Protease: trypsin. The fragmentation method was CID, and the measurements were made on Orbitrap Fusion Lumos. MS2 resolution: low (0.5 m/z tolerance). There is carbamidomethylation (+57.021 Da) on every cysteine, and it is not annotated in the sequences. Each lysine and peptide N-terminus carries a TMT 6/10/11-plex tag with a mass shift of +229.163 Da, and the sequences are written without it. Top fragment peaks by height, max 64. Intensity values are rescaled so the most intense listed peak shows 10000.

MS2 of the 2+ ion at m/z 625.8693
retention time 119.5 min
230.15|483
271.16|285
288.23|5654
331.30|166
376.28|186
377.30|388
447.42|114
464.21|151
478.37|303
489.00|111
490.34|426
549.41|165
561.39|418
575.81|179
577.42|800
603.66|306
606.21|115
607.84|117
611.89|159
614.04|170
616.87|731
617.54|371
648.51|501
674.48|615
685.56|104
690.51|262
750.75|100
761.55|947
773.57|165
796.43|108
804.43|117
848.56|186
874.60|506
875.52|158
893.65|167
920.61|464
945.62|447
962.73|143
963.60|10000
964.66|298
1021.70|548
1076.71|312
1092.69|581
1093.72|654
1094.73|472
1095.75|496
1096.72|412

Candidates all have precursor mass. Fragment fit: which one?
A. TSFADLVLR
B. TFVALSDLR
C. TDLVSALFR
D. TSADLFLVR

B, that is, TFVALSDLR.

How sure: 0.99
Ions assigned: 271.16 (y2-17), 288.23 (y2), 478.37 (b2), 490.34 (y4), 577.42 (b3), 616.87 (precursor-18^2), 648.51 (b4), 674.48 (y6), 761.55 (b5), 848.56 (b6), 920.61 (y8), 945.62 (b7-18), 963.60 (b7), 964.66 (b7 13C), 1076.71 (b8)